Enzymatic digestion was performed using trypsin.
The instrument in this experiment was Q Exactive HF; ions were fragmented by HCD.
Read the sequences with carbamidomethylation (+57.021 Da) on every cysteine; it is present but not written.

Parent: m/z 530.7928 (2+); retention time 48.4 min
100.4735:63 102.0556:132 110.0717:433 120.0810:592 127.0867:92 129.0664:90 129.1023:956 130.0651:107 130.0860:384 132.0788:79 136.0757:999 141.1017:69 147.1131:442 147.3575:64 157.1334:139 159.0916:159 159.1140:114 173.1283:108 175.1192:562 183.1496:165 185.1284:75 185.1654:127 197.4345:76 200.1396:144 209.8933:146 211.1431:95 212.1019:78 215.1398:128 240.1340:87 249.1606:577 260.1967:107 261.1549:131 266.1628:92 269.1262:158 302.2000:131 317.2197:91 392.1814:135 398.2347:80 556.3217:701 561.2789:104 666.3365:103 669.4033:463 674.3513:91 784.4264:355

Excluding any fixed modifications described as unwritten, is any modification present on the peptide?
None to report.

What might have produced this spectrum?
LYDLPNAVR
Confidence: good

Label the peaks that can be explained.
136.0757: imm(Y); 175.1192: y1; 249.1606: a2; 392.1814: b3; 556.3217: y5; 669.4033: y6; 784.4264: y7